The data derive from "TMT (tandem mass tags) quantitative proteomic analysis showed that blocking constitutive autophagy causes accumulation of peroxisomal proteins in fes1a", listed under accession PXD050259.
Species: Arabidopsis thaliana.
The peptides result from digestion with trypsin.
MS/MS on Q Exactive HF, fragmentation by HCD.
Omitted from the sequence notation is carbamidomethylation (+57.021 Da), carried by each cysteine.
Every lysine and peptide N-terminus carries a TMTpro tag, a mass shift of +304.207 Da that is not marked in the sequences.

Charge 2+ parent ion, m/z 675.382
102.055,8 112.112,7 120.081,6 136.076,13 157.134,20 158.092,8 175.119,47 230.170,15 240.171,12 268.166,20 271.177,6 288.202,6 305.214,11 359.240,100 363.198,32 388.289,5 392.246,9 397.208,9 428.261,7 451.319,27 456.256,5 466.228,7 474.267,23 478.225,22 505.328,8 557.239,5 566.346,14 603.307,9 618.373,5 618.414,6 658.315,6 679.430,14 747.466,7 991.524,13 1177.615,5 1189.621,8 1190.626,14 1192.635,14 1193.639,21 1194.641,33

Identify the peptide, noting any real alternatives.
{"SLLEEDAIR": "99%"}

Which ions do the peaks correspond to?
{"immonium E": 102.06, "y1-NH3": 158.09, "y1": 175.12, "y2-NH3": 271.18, "y2": 288.20, "tag ion": 305.21, "y3": 359.24, "b1": 392.25, "y4-H2O": 456.26, "y4": 474.27, "b2": 505.33, "y5": 603.31, "b3": 618.41, "b6": 991.52}

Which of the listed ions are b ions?
b1, b2, b3 and b6.